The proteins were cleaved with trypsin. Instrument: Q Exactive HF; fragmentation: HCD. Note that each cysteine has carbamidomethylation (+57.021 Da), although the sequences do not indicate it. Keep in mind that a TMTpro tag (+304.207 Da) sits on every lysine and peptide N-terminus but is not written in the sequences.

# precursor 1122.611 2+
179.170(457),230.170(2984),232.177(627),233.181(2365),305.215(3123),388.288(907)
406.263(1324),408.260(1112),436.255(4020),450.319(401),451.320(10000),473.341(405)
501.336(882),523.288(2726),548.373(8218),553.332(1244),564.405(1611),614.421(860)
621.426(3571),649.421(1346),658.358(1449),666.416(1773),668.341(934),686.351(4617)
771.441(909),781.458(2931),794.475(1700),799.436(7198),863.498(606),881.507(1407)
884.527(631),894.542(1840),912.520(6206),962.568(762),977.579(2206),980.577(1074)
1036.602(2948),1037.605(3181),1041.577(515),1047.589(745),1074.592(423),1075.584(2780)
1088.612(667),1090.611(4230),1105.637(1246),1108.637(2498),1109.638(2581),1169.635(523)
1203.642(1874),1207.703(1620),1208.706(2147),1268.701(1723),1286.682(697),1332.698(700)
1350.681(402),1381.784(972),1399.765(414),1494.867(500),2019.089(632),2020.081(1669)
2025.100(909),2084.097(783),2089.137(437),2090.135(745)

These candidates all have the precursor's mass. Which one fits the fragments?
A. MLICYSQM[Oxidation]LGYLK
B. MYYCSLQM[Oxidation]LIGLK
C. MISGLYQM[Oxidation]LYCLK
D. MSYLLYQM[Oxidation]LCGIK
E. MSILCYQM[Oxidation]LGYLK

D, that is, MSYLLYQM[Oxidation]LCGIK.

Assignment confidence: 99%
Labelled peaks:
305.215: whole tag
408.260: a1
436.255: b1
451.320: y1
523.288: b2
564.405: y2
621.426: y3
658.358: a3
668.341: b3-H2O
686.351: b3
771.441: a4
781.458: y4
799.436: b4
884.527: a5
894.542: y5
912.520: b5
977.579: y6-CH4SO
1041.577: y6
1047.589: a6
1075.584: b6
1090.611: prec-CH4SO 2+
1105.637: y7-CH4SO
1169.635: y7
1203.642: b7
1268.701: y8-CH4SO
1286.682: b8-CH4SO
1332.698: y8
1350.681: b8
1381.784: y9-CH4SO
1399.765: b9-CH4SO
1494.867: y10-CH4SO